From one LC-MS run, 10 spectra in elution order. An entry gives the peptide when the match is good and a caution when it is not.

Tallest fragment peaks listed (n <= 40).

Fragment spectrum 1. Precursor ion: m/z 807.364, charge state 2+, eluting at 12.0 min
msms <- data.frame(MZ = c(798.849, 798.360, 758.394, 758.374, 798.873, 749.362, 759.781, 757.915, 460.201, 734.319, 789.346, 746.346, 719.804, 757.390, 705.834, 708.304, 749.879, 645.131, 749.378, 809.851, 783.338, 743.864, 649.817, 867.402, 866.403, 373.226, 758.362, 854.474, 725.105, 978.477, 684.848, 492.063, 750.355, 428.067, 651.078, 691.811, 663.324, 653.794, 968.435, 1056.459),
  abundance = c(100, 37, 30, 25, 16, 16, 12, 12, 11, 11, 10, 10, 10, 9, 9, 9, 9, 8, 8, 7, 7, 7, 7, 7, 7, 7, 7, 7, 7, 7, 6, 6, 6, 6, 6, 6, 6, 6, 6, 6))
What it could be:
- QTETSVNASRS[+79.9663]PEK (confidence 75%)
- QTETSVNAS[+79.9663]RSPEK (confidence 15%)
The peaks do not settle the modification site.
Species: Homo sapiens
Assigned peaks (best match): 798.849 is p-NH3++ | 798.360 is p-H2O++ | 758.374 is p-H3PO4++ | 460.201 is b4 | 734.319 is b13++ | 783.338 is y6 | 968.435 is y8

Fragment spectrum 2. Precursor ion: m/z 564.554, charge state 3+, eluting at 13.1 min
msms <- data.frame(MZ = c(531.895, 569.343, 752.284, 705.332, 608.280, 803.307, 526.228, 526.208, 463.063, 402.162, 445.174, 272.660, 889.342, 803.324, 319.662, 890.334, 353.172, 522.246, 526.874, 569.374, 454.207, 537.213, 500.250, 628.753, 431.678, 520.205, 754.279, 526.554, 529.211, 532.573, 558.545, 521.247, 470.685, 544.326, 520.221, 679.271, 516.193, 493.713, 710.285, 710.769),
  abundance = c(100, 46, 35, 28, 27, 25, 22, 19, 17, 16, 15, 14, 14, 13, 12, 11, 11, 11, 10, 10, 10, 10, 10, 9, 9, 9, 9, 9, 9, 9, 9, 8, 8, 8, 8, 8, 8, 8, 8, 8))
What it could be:
- DRDYSDHPSGGS[+79.9663]YR (confidence 95%)
Calculated monoisotopic mass: 1690.6373 Da
Assigned peaks: 531.895 is p-H3PO4+++ | 752.284 is b6 | 705.332 is y7-H3PO4 | 608.280 is y6-H3PO4 | 803.307 is y7 | 526.208 is y13+++ | 402.162 is y7++ | 445.174 is b7++ | 889.342 is b7 | 353.172 is y7-H3PO4++ | 537.213 is b9++ | 628.753 is b12-H3PO4++ | 558.545 is p-H2O+++ | 521.247 is y5-H3PO4 | 470.685 is y8++ | 710.285 is b13-H3PO4++ | 710.769 is y12++

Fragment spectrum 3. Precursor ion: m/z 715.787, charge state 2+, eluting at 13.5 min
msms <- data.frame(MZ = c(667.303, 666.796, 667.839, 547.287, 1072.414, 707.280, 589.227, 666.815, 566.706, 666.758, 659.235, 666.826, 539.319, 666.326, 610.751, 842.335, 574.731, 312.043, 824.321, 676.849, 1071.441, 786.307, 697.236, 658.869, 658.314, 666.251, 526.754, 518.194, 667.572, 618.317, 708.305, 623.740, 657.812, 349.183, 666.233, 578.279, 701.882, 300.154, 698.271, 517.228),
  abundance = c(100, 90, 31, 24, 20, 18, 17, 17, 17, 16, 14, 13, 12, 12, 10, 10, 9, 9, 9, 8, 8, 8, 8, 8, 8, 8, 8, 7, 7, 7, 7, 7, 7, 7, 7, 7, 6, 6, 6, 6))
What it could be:
- LADC[+57.0215]EQS[+79.9663]PTSSR (confidence 98%)
Calculated monoisotopic mass: 1429.5545 Da
Species: Homo sapiens
Assigned peaks: 667.303 is p-H3PO4++ isotope | 666.796 is p-H3PO4++ | 547.287 is y5 | 707.280 is p-NH3++ | 589.227 is b5 | 659.235 is y11++ | 842.335 is y7 | 574.731 is y10-H3PO4++ | 824.321 is y7-H2O | 1071.441 is b10-H3PO4 | 786.307 is b7-H3PO4 | 349.183 is y3 | 300.154 is b3 | 517.228 is y9-H3PO4++

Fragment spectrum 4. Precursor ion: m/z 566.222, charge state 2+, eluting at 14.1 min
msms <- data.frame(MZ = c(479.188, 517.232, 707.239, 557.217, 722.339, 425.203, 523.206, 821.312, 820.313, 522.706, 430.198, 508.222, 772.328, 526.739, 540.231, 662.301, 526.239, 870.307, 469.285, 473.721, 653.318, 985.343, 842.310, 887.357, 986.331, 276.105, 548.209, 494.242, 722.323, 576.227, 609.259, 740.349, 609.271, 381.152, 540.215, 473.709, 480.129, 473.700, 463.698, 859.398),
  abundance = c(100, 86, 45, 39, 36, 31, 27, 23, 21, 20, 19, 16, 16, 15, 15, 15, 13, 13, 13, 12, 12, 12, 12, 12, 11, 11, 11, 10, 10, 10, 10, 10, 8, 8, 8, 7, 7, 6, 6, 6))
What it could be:
- SSHS[+79.9663]LDYDK (confidence 99%)
Calculated monoisotopic mass: 1130.4281 Da
Species: Homo sapiens
Assigned peaks: 479.188 is y7++ | 517.232 is p-H3PO4++ | 707.239 is b6 | 557.217 is p-H2O++ | 722.339 is y6-H3PO4 | 425.203 is y3 | 523.206 is y4-NH3 | 820.313 is y6 | 522.706 is y8++ | 430.198 is y7-H3PO4++ | 772.328 is b7-H3PO4 | 540.231 is y4 | 870.307 is b7 | 473.721 is y8-H3PO4++ | 653.318 is y5 | 842.310 is a7 | 887.357 is b8-H3PO4 | 494.242 is b5-H3PO4 | 609.259 is b6-H3PO4 | 381.152 is b4-H3PO4 | 859.398 is y7-H3PO4

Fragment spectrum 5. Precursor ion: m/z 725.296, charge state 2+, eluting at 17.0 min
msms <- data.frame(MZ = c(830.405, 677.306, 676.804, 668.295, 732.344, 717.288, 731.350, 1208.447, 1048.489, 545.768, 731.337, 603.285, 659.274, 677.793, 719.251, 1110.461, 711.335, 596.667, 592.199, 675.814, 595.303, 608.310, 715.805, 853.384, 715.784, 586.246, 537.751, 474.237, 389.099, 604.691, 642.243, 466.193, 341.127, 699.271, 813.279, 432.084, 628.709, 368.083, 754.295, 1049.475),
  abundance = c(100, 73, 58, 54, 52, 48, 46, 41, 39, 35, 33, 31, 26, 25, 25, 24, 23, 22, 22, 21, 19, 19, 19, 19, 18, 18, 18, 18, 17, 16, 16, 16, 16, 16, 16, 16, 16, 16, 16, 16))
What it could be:
- TGY[+79.9663]SMVQENGQR (confidence 65%)
- T[+79.9663]GYSMVQENGQR (confidence 20%)
The peaks do not settle the modification site.
Species: Homo sapiens
Assigned peaks (best match): 830.405 is y7 | 1048.489 is y9 | 731.337 is y6 | 603.285 is y5 | 719.251 is b6 | 474.237 is y4

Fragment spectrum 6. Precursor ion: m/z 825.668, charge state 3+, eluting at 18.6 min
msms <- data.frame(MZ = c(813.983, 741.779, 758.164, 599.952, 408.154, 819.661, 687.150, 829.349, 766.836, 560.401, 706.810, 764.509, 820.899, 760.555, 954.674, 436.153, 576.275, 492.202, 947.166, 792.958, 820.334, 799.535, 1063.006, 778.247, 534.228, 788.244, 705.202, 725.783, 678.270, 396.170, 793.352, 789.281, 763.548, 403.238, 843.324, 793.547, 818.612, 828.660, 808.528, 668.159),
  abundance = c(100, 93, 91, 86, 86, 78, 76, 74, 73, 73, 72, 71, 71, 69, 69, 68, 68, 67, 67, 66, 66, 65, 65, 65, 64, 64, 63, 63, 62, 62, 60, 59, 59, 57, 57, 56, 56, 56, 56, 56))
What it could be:
- RTEARS[+79.9663]SDEENGPPSS[+79.9663]PDLDR (confidence 15%)
- RTEARSS[+79.9663]DEENGPPSS[+79.9663]PDLDR (confidence 15%)
- RT[+79.9663]EARSSDEENGPPSS[+79.9663]PDLDR (confidence 5%)
- RTEARSSDEENGPPS[+79.9663]S[+79.9663]PDLDR (confidence 5%)
The peaks do not settle the modification site.
Assigned peaks (best match): 819.661 is p-H2O+++ | 492.202 is b8++ | 678.270 is b11++

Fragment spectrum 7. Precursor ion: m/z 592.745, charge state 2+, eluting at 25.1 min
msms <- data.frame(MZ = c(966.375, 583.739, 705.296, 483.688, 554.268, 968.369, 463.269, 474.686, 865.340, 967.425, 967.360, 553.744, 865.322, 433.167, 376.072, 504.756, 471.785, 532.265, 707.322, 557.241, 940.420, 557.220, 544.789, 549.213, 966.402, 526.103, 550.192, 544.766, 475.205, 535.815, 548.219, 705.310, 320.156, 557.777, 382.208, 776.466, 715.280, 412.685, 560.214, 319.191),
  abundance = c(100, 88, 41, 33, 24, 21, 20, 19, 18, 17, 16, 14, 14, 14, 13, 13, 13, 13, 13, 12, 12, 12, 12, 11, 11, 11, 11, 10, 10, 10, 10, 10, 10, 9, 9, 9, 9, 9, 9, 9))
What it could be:
- AFTC[+57.0215]Y[+79.9663]SSLR (confidence 98%)
Calculated monoisotopic mass: 1183.4733 Da
Species: Homo sapiens
Assigned peaks: 966.375 is y7 | 583.739 is p-H2O++ | 705.296 is y5 | 483.688 is y7++ | 474.686 is y7-H2O++ | 865.322 is y6 | 433.167 is y6++ | 557.220 is y8++ | 548.219 is y8-H2O++ | 320.156 is b3

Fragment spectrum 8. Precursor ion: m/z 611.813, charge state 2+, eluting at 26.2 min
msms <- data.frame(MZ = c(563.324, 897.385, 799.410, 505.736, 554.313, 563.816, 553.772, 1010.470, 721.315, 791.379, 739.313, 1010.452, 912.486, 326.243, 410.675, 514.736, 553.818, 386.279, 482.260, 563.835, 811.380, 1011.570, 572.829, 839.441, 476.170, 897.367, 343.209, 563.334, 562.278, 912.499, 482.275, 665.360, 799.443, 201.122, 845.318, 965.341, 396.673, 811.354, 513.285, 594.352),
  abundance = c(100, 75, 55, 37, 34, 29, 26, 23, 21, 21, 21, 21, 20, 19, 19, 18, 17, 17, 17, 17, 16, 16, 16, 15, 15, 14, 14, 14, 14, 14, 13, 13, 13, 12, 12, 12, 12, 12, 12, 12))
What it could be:
- VLLSAQTS[+79.9663]PAR (confidence 90%)
- VLLSAQT[+79.9663]SPAR (confidence 5%)
The peaks do not settle the modification site.
Calculated monoisotopic mass: 1221.6119 Da
Species: Homo sapiens
Assigned peaks (best match): 897.385 is y8 | 799.410 is y8-H3PO4 | 505.736 is y9++ | 553.772 is y10-NH3++ | 1010.470 is y9 | 739.313 is y6 | 912.486 is y9-H3PO4 | 326.243 is b3 | 343.209 is y3 | 562.278 is y10++ | 201.122 is LS internal | 396.673 is y7-H2O++

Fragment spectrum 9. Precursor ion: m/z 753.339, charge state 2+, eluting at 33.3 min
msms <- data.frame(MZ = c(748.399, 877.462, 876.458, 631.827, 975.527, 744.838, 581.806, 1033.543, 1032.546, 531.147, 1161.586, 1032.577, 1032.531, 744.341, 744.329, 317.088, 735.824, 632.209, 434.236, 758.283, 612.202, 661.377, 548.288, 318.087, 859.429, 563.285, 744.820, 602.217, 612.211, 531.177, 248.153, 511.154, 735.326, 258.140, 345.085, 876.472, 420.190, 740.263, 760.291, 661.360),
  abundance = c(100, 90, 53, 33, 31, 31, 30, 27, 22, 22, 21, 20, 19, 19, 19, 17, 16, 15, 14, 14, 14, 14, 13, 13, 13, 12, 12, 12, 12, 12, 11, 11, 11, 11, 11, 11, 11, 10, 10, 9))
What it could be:
- Y[+79.9663]TEGVQSLNWTK (confidence 98%)
Calculated monoisotopic mass: 1504.6599 Da
Species: Homo sapiens
Assigned peaks: 748.399 is y6 | 876.458 is y7 | 631.827 is y11++ | 975.527 is y8 | 1033.543 is y9 isotope | 1032.546 is y9 | 531.147 is b4 | 1161.586 is y10 | 744.329 is p-H2O++ | 317.088 is a2 | 434.236 is y3 | 758.283 is b6 | 548.288 is y4 | 859.429 is y7-NH3 | 744.820 is p-NH3++ | 612.211 is b5-H2O | 345.085 is b2 | 740.263 is b6-H2O | 661.360 is y5

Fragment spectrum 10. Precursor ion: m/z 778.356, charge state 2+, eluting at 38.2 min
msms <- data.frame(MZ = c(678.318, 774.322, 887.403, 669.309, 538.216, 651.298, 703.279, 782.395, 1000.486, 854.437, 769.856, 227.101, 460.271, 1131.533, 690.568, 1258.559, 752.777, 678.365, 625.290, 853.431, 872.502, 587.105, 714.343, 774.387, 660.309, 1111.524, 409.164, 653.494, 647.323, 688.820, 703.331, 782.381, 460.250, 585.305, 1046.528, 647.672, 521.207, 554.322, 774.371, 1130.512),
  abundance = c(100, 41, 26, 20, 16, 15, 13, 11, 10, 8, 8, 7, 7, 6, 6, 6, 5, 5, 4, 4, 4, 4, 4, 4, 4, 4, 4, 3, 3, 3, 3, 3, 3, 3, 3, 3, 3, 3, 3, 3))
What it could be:
- EAPEELLAY[+79.9663]EGVR (confidence 99%)
Calculated monoisotopic mass: 1554.6967 Da
Species: Homo sapiens
Assigned peaks: 678.318 is y11++ | 774.322 is y6 | 887.403 is y7 | 669.309 is b6 | 538.216 is b5-H2O | 651.298 is b6-H2O | 703.279 is y5 | 782.395 is b7 | 1000.486 is y8 | 227.101 is PE internal | 1258.559 is y10 | 853.431 is b8 | 1111.524 is y9-H2O | 409.164 is b4-H2O | 460.250 is y4

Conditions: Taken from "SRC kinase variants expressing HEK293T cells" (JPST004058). Material from Homo sapiens was analysed. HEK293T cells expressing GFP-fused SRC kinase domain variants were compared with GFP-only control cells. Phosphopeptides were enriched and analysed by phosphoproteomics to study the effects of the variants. Sample details: strain: HEK293T; material: cell lysate; extract: TiO2 phosphopeptide enrichment. Proteolysis was carried out with trypsin.